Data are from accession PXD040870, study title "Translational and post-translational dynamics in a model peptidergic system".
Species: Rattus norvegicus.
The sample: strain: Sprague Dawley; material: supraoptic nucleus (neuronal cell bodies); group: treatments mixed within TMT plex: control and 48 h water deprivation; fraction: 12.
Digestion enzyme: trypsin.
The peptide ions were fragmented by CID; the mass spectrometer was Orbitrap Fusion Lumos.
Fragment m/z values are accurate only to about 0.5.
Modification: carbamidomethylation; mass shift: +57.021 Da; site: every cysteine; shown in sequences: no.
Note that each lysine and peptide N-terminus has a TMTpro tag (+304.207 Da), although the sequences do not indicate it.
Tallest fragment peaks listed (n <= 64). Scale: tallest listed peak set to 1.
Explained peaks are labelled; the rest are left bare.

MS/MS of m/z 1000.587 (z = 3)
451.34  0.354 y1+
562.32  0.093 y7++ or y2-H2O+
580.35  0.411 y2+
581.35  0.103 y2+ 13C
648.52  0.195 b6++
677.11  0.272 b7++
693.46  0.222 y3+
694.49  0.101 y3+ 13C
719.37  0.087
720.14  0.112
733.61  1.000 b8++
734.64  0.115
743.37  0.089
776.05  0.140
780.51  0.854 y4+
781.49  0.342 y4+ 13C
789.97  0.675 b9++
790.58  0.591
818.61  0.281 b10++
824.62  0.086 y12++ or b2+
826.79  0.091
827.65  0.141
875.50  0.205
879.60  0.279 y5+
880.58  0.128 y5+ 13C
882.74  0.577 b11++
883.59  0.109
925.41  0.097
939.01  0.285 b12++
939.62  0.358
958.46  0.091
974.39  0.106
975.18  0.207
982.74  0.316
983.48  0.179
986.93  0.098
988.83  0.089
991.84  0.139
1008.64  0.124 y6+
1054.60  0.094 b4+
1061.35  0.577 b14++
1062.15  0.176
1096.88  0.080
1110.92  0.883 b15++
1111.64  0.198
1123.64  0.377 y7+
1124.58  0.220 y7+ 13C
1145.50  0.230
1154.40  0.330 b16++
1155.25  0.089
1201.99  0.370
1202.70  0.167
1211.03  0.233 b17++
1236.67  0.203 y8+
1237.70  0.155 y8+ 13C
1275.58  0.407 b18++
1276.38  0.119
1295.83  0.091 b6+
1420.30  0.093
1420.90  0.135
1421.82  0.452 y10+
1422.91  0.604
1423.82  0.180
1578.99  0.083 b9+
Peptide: SKTELQGLIGQLDEVSLEK (0.99)
Formula: C114[13C]21H230N26[15N]6O42 | Theoretical neutral mass: 2998.7372 Da | Protein: BAG family molecular chaperone regulator 5 (Bag5, Q5QJC9) | Residues: 306-324 | Taxon: Rattus norvegicus